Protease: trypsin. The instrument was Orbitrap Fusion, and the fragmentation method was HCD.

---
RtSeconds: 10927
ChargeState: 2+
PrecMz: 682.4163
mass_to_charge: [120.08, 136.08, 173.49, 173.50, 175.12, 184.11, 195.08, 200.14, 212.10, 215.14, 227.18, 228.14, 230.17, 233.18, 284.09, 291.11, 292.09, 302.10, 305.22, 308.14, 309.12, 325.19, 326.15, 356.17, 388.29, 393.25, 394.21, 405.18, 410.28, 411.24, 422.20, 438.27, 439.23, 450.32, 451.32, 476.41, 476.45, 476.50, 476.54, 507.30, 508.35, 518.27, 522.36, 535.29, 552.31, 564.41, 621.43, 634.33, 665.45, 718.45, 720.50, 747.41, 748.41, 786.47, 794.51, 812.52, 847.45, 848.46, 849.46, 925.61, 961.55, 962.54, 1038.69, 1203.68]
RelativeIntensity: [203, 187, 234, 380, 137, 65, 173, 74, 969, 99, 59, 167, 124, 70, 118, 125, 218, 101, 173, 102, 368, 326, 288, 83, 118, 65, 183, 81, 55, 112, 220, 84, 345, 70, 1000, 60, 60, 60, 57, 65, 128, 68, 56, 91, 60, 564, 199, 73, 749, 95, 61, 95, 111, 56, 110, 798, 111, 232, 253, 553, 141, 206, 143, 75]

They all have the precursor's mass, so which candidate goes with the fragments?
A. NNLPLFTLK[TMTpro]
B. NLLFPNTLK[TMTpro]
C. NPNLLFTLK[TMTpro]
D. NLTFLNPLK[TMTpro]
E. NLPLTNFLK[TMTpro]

C fits best.

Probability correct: 99%
What each peak is: 120.08 [immonium F], 184.11 [a2], 195.08 [b2-NH3], 200.14 [int NL-CO], 212.10 [b2], 215.14 [int TL], 227.18 [int LL], 228.14 [int NL], 305.22 [tag ion], 308.14 [b3-H2O], 309.12 [b3-NH3], 325.19 [int PNL], 326.15 [b3], 411.24 [a4], 422.20 [b4-NH3], 438.27 [int PNLL], 439.23 [b4], 451.32 [y1], 535.29 [b5-NH3], 552.31 [b5], 564.41 [y2], 665.45 [y3], 794.51 [y4-H2O], 812.52 [y4], 925.61 [y5], 1038.69 [y6]